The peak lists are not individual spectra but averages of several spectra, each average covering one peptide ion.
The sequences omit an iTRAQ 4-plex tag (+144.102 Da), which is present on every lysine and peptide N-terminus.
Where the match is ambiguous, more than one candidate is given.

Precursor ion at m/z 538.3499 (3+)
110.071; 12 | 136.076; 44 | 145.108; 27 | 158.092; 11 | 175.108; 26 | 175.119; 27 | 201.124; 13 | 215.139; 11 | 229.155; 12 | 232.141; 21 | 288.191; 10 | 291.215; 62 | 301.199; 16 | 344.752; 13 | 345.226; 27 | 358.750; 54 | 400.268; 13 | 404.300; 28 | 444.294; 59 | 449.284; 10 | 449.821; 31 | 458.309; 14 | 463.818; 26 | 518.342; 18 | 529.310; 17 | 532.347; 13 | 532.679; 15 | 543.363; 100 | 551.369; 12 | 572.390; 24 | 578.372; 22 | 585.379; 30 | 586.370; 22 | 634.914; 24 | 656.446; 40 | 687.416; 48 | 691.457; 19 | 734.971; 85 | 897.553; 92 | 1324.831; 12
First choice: SLVKPITQLLGR
Confidence: 99%
PTMs: only the fixed ones; Elemental formula: C68[13C]6H133N19[15N]2O18; Matched intensity: 49%; Order not shown by the fragments: P5-I6
Peak identities:
- 897.553: y8
- 444.294: b3
- 358.750: b4 2+
- 687.416: y6
- 585.379: y9 2+
- 345.226: b2
- 175.119: y1
- 145.108: intact tag
- 463.818: b6 2+
- 634.914: b9 2+
- 578.372: b8 2+
- 586.370: y5
- 232.141: b1
- 691.457: b10 2+
- 532.679: parent-NH3 3+
- 458.309: y4
- 532.347: parent-H2O 3+
- 158.092: y1-NH3
- 215.139: int. IT
- 449.284: y8 2+

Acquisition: Sample: Plasmodium falciparum. Fragmentation was done with HCD.